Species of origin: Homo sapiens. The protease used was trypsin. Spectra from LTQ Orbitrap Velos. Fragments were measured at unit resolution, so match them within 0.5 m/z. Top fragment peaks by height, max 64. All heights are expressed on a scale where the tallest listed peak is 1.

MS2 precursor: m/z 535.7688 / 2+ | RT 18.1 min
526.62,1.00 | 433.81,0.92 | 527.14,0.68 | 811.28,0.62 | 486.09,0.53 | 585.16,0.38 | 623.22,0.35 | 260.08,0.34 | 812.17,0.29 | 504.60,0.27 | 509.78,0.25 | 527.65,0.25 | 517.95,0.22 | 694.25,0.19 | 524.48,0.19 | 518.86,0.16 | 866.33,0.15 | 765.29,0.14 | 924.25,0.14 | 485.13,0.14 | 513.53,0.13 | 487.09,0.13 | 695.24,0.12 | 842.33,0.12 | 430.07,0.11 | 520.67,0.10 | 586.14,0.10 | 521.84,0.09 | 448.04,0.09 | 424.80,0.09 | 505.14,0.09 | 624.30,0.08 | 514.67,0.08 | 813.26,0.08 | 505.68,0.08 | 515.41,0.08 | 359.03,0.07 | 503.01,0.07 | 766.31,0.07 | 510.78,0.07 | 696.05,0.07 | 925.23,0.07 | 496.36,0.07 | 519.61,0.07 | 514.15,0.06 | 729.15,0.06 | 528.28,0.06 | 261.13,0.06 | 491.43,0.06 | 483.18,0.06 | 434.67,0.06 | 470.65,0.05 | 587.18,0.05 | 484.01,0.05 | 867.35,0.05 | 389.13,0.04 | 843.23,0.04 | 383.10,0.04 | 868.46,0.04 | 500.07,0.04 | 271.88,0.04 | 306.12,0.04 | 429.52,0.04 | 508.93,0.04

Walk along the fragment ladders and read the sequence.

The uncharged mass of the precursor at m/z 535.7688 (2+) is 1069.523 Da.

y-ion ladder, read starting at the C-terminus, from H2O plus a proton (19.018):
y2 260.08: +241.06 = a mass that would fit K/Q + L/I
y3 389.13: +129.05 = E
y4 486.09: +96.96 = P
y5 623.22: +137.13 = H
y6 694.25: +71.03 = A
y7 765.29: +71.04 = A
y8 866.33: +101.04 = T
Spacing between the final y ion and MH+: 204.20 = a mass that would fit C + T, or F + G, or G + M(+15.99)

Take a proton (1.007) as the start and read the b series from the N-terminus:
b? 306.12: +305.11 = a stretch that the mass alone does not identify
b? 448.04: +141.92 = perhaps A + A
b? 585.16: +137.12 = H
b? 811.28: +226.12 = a mass that would fit E + P, or L/I + L/I
b? 924.25: +112.97 = L/I
Delta (MH+ - H2O - last b): 128.27 = K/Q

What the steps support is <204.20>TAAHPEL(K/Q); they leave the rest open. Any L could be I.

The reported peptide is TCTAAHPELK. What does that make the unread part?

Gap 204.20 -> TC (204.057)
Total: 1069.523 Da calculated, 1069.523 Da from the precursor.

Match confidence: 99%
Annotated peaks:
| m/z | ion |
|---|---|
| 260.08 | y2 +LK |
| 389.13 | y3 +E |
| 486.09 | y4 +P |
| 623.22 | y5 +H |
| 694.25 | y6 +A |
| 765.29 | y7 +A |
| 383.10 | y7++ |
| 866.33 | y8 +T |
| 433.81 | y8++ |
| 485.13 | y9++ +C |
| 306.12 | b3 +TCT |
| 448.04 | b5 +AA |
| 585.16 | b6 +H |
| 811.28 | b8 +PE |
| 924.25 | b9 +L |
| 424.80 | y8-H2O++ |
| 359.03 | b4-H2O |
| 430.07 | b5-H2O |
| 526.62 | parent-H2O++ |
| 487.09 | y4 13C |
| 586.14 | b6 13C |
| 624.30 | y5 13C |
| 766.31 | y7 13C |
| 812.17 | b8 13C |
| 867.35 | y8 13C |
| 925.23 | b9 13C |